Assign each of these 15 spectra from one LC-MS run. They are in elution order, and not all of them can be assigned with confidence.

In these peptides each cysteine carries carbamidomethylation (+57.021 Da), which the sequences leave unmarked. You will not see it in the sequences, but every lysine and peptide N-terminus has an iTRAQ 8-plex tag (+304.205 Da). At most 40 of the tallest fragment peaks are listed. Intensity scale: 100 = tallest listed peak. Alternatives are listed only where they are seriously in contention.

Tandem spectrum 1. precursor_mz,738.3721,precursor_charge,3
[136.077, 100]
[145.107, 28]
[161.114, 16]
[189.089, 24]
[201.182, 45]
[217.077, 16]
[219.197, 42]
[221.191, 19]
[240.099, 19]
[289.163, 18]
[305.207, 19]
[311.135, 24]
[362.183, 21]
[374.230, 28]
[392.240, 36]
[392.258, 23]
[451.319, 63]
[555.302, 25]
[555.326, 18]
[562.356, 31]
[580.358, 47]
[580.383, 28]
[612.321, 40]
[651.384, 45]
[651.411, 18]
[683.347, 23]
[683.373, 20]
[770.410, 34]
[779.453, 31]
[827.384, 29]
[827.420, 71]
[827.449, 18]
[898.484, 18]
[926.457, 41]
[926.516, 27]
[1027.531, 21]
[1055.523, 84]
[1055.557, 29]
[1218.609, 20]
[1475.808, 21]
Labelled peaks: y1 +K 451.319, y2 +E 580.358, y3 +A 651.411, y4 +Q 779.453, b1 +S 392.240, b2 +Y 555.302, b3 +G 612.321, b4 +A 683.373, b5 +S 770.410, b6 +G 827.420, b8 +VE 1055.523, b9 +Y 1218.609, y2-H2O 562.356, a8 1027.531, imm(Y) 136.077
Likeliest peptide: SYGASGVEYSEQAEK
Confidence: 99%
Other candidates: none in contention
Precursor error: -7.4 ppm; Share of listed intensity explained: 50%

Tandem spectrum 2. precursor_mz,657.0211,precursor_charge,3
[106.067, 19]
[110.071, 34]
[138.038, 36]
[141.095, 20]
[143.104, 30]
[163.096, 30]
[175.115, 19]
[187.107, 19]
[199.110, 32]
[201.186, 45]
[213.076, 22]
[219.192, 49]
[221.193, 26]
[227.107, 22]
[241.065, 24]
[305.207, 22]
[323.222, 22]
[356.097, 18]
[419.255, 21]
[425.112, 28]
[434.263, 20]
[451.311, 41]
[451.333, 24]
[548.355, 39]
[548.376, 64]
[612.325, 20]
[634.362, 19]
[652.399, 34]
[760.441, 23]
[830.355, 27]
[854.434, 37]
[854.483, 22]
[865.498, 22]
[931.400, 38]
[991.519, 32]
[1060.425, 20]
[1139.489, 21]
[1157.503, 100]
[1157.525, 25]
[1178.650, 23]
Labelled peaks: y1 +K 451.311, y4 +GSG 652.399, y6 +NV 865.498, b3 +YSG 612.325, b5 +LE 854.434, b6 +H 991.519, imm(H) 110.071
Likeliest peptide: YSGLEHLNVGSGK
Confidence: 90%
Other candidates: none in contention
Precursor error: -24.1 ppm; Share of listed intensity explained: 18%

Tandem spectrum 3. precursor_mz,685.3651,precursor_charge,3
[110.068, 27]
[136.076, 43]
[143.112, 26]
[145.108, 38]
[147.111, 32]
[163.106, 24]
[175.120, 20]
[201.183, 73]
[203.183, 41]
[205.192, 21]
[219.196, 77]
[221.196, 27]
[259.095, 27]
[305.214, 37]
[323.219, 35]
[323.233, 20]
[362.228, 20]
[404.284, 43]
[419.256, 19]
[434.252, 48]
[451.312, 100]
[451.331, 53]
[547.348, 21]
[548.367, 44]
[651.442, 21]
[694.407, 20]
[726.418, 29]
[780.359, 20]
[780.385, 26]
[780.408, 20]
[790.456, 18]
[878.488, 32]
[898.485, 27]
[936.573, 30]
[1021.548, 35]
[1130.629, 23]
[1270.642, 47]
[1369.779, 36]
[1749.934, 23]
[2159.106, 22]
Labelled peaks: y1 +K 451.312, b1 +E 434.252, b2 +L 547.348, b3 +F 694.407, b7 1130.629, b5-H2O 878.488, cleaved tag 305.214
Likeliest peptide: ELFTTPHIDNMK
Confidence: 90%
Other candidates: none in contention
Precursor error: -19.1 ppm; Share of listed intensity explained: 21%

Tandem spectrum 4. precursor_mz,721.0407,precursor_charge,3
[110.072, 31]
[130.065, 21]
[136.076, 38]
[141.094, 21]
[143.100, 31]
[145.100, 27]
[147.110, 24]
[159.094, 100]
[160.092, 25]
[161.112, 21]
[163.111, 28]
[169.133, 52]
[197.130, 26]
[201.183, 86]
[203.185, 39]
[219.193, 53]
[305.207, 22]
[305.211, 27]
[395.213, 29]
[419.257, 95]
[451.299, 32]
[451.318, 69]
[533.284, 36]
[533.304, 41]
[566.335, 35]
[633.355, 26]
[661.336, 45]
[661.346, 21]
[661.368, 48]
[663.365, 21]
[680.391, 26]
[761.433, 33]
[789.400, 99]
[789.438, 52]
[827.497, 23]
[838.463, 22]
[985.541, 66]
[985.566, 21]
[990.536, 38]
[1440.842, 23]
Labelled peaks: y1 +K 451.318, y2 +D 566.335, y3 +N 680.391, y5 +YF 990.536, b1 +N 419.257, b2 +N 533.304, b3 +Q 661.368, b4 +Q 789.400, b6 +PV 985.541, y3-NH3 663.365, a3 633.355, PV-CO internal 169.133, PV internal 197.130, imm(Y) 136.076, imm(W) 159.094, cleaved tag 305.211
Likeliest peptide: NNQQPVWYFNDK
Confidence: 99%
Other candidates: none in contention
Precursor error: -9.8 ppm; Share of listed intensity explained: 51%

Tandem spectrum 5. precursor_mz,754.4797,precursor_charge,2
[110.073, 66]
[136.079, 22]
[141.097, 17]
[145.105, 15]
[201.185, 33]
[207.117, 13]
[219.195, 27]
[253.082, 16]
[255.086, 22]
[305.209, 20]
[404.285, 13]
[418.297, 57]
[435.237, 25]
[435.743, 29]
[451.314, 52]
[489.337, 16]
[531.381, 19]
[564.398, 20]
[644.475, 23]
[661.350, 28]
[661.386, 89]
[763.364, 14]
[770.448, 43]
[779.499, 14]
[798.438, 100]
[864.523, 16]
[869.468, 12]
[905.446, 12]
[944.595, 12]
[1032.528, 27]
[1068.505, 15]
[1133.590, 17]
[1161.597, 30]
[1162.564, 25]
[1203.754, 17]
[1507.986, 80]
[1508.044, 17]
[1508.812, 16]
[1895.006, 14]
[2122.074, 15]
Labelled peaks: y1 +K 451.314, y2 +L 564.398, y4 +YH 864.523, b1 +L 418.297, b2 +L 531.381, b3 +L 644.475, b5 +YH 944.595, p 1507.986, imm(H) 110.073
Likeliest peptide: LLLYHLK
Confidence: 85%
Other candidates: LIIYHLK - 5%
The sequence fits with Ile and with Leu.
Precursor error: -19.8 ppm; Share of listed intensity explained: 31%

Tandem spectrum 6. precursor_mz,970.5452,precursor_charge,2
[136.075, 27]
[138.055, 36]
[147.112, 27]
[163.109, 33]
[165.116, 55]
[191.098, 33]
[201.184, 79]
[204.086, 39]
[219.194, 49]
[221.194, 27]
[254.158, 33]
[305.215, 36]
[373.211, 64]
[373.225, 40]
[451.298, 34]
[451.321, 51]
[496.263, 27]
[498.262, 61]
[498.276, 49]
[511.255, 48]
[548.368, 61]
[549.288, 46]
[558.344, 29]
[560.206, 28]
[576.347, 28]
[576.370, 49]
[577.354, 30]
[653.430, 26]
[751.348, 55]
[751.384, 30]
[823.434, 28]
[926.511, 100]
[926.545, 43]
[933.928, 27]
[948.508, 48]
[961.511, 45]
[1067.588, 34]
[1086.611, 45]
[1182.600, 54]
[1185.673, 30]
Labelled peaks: y1 +K 451.321, y4 +EEN 823.434, b2 +ED 549.288, p-H2O^2 961.511, cleaved tag 305.215
Likeliest peptide: EDVENLIEENK
Confidence: 90%
Other candidates: none in contention
Precursor error: +20.5 ppm; Share of listed intensity explained: 12%; Species: Arachis hypogaea

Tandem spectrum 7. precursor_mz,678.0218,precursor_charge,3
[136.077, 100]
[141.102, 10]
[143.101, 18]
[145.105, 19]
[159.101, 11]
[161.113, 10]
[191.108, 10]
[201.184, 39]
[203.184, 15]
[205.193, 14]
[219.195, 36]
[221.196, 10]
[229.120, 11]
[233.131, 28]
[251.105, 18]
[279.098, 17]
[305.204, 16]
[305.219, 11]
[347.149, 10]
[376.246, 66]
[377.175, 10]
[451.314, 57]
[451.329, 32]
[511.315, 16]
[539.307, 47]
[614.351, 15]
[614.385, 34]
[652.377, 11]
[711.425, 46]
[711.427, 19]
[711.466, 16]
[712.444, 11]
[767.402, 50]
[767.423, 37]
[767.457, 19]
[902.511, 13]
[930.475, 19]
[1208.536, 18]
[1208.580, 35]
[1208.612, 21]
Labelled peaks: y1 +K 451.314, y2 +Y 614.385, y3 +P 711.427, b1 +A 376.246, b2 +Y 539.307, b4 +LD 767.423, b5 +Y 930.475, b7 +YD 1208.580, a2 511.315, imm(Y) 136.077
Likeliest peptide: AYLDYYDIPYK
Confidence: 99%
Other candidates: none in contention
Precursor error: -18.6 ppm; Share of listed intensity explained: 43%; Species: Arachis hypogaea

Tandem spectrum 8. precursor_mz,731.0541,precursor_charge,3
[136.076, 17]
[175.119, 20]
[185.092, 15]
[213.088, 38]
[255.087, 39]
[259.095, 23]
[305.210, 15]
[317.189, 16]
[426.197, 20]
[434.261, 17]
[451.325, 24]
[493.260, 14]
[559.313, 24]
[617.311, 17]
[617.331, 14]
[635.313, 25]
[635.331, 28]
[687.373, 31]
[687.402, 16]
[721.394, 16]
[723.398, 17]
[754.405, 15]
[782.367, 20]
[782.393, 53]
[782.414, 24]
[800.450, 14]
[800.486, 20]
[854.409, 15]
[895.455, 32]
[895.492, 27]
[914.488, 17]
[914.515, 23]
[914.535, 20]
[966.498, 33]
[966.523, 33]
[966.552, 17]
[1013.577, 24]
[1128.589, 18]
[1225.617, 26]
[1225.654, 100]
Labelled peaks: y1 +R 175.119, y3 +AA 317.189, y5 +EL 559.313, y6 +Q 687.373, y7 +L 800.450, y8 +N 914.515, y9 +V 1013.577, y10 +D 1128.589, y11 +P 1225.654, b1 +E 434.261, b3 +NS 635.331, b4 +F 782.393, b5 +L 895.492, b6 +A 966.523, b3-H2O 617.311, a4 754.405, PD-CO internal 185.092, PD internal 213.088, PDVN internal 426.197, cleaved tag 305.210
Likeliest peptide: ENSFLAPDVNLQELAAR
Confidence: 99%
Other candidates: none in contention
Precursor error: -8.3 ppm; Share of listed intensity explained: 56%

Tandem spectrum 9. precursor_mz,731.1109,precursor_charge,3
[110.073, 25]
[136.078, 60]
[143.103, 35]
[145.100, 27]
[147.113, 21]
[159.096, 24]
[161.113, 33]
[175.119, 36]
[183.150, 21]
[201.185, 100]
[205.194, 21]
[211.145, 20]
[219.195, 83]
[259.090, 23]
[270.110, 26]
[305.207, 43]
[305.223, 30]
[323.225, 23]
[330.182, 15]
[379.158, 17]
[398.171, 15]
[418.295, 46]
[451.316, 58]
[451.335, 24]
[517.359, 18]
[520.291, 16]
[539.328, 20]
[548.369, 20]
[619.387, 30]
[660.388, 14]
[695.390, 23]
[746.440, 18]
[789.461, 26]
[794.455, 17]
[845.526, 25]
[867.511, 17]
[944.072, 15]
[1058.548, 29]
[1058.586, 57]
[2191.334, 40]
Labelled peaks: y1 +R 175.119, y7 789.461, y10 +PGD 1058.548, b1 +L 418.295, b2 +V 517.359, b13-NH3^2 944.072, p 2191.334
Likeliest peptide: LVALKPGDTVLGMIR
Confidence: 90%
Other candidates: none in contention
Precursor error: -12.5 ppm; Share of listed intensity explained: 17%

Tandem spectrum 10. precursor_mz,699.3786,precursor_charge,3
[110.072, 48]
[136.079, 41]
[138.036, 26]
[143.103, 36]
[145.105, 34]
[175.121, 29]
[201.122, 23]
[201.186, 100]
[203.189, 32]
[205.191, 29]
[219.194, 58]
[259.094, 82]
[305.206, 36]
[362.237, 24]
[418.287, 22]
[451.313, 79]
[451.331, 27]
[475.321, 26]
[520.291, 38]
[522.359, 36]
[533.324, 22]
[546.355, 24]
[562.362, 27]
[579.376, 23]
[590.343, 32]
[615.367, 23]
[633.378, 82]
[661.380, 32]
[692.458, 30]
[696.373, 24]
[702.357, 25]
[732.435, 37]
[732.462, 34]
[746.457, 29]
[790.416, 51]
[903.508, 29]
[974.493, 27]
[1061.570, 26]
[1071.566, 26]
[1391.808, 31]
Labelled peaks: y1 +R 175.121, y6 702.357, b4 633.378, b5 +V 732.462, b4-H2O 615.367, imm(H) 110.072
Likeliest peptide: TGGLVVLSESFGHSVFR
Confidence: 70%
Other candidates: none in contention

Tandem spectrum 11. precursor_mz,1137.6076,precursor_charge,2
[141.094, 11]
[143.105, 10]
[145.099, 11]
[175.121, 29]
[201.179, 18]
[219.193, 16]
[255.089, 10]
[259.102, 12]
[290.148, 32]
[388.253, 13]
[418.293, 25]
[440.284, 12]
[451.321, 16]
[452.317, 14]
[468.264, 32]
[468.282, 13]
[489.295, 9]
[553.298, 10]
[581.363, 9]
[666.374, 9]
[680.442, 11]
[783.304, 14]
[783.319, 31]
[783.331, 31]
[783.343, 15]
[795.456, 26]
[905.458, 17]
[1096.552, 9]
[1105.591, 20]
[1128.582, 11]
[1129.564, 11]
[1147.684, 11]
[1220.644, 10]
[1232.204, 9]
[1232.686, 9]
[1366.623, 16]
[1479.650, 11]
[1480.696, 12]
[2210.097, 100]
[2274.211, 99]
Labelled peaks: y1 +R 175.121, y8 905.458, b1 +Y 468.282, b2 +I 581.363, b3 +V 680.442, b4 +D 795.456, a1 440.284, p-H2O^2 1128.582
Likeliest peptide: YIVDMQSLDSTVSEINR
Confidence: 90%
Other candidates: none in contention
Precursor error: +21.5 ppm; Share of listed intensity explained: 16%; Species: Arachis hypogaea

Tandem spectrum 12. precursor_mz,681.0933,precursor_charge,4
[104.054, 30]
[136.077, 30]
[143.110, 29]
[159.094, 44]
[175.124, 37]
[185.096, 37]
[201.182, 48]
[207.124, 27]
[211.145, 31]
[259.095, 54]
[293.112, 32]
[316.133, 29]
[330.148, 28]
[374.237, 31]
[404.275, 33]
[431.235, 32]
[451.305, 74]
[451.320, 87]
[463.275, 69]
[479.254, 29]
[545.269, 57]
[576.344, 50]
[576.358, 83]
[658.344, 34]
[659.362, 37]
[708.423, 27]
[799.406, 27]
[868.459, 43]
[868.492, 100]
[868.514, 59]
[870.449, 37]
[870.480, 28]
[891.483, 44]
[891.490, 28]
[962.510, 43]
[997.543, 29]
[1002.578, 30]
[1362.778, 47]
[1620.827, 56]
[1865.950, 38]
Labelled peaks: y4 431.235, y5 +N 545.269, y6 +L 658.344, y8 +PL 868.492, y9 +E 997.543, b2 +SA 463.275, b3 +I 576.358, b6-H2O 891.490, b7-H2O 962.510, imm(M) 104.054
Likeliest peptide: SAIMTTATTLDNEAEPLLNAANR
Confidence: 90%
Other candidates: none in contention
Precursor error: -19.0 ppm; Share of listed intensity explained: 30%

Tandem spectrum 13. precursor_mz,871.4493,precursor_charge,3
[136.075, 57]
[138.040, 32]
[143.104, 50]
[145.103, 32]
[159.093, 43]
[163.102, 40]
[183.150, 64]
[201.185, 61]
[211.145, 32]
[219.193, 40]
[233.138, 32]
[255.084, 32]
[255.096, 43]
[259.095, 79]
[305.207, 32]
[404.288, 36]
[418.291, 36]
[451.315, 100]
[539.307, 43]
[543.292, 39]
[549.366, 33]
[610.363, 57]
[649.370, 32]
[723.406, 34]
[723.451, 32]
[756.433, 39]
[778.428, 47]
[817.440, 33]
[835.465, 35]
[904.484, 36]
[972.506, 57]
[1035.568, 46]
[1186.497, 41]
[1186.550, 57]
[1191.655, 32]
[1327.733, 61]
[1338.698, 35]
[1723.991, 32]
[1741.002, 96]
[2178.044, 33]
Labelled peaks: y10 1186.550, b6 972.506, b7^2 +L 543.292, b9 +LE 1327.733, b5-H2O 817.440, imm(Y) 136.075
Likeliest peptide: SIDTNHLLEVGLEGFYDETR
Confidence: 60%
Other candidates: none in contention

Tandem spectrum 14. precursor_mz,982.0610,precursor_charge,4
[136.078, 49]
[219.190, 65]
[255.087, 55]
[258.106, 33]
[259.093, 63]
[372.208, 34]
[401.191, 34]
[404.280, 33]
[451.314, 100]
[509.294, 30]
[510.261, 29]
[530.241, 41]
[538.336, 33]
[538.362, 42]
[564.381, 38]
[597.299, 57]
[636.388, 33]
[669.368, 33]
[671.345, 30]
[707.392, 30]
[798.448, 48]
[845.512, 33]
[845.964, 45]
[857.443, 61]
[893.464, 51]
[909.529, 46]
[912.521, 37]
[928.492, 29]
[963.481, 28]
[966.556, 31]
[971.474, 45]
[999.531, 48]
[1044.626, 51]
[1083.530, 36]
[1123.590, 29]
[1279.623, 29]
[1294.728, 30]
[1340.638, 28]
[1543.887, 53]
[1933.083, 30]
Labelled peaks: y1 +K 451.314, y2 +S 538.362, y4 +EM 798.448, b12 1543.887, b13^2 +F 845.964, b16^2 +LGA 966.556, b20^2 1123.590, b24^2 1294.728
Likeliest peptide: LIGGTLADHTFLFLGAGEAGTGIAELIALEMSK
Confidence: 60%
Other candidates: none in contention

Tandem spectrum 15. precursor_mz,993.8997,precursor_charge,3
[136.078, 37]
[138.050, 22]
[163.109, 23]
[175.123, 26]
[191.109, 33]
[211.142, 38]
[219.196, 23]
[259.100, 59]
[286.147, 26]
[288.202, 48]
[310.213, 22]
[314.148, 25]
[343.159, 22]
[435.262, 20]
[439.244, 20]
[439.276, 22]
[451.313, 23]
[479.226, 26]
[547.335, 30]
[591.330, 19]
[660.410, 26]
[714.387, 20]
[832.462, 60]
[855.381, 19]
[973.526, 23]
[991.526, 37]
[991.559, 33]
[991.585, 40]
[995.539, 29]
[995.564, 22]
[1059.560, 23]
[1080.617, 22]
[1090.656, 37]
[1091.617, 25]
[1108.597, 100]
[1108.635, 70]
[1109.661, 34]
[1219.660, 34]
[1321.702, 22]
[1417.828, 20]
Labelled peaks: y2 +LR 288.202, y6 660.410, y9 +PSF 991.559, y11 +EV 1219.660, b2 +EL 547.335, b5 +LGD 832.462, b6 +Y 995.539, b7 +L 1108.635, b10 +PLV 1417.828, y8-NH3^2 439.244, PLV internal 310.213, imm(Y) 136.078
Likeliest peptide: ELLGDYLPLVELTEVPSFTSALLR
Confidence: 90%
Other candidates: none in contention
Precursor error: +8.4 ppm; Share of listed intensity explained: 34%

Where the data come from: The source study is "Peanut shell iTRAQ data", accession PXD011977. Organism: Arachis hypogaea. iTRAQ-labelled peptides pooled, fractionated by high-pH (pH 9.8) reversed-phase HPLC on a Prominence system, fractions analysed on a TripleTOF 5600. Sample details: run type: fraction series; material: shell; extract: high-pH reversed-phase peptide fraction; itraq channels: mixed treatment conditions. Digestion enzyme: trypsin. These spectra were measured on TripleTOF 5600.